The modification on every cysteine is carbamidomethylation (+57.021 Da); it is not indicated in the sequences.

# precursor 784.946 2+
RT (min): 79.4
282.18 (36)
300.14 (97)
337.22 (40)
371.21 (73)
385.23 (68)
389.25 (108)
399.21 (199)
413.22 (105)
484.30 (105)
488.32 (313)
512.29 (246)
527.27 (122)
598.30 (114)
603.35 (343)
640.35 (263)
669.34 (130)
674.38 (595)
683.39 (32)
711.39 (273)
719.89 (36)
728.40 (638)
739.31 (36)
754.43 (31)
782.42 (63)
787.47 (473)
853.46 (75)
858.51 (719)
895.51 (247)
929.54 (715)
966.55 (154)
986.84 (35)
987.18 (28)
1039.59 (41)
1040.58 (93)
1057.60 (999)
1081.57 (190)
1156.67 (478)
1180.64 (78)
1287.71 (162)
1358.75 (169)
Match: IPAMVQAALADVTLR (prob. 99%)
Molecular formula: C69H121N19O20S | Explained intensity: 95% | Bond coverage: 12 of 14 | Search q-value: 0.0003 | Stretches of unproven order: T13-R15
Annotation: 1057.60 y10; 858.51 y8; 929.54 y9; 728.40 y14(2+); 674.38 y6; 1156.67 y11; 787.47 y7; 603.35 y5; 488.32 y4; 711.39 b7; 640.35 b6; 895.51 b9; 512.29 b5; 399.21 int PAMV; 1081.57 b11; 1358.75 y13; 1287.71 y12; 966.55 b10; 527.27 int PAMVQ; 598.30 int PAMVQA; 389.25 y3; 484.30 a5; 413.22 b4; 300.14 int PAM; 1040.58 y10-17; 1180.64 b12; 385.23 a4; 782.42 b8; 1039.59 y10-18; 282.18 b3; 719.89 y14-17(2+); 683.39 a7; 754.43 a8

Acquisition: Organism: Salmonella enterica subsp. enterica serovar Typhimurium str. LT2. Sample details: strain: LT2; treatment: DSSO cross-linker. The protease used was trypsin. Data were collected with CID fragmentation on Orbitrap Fusion Lumos.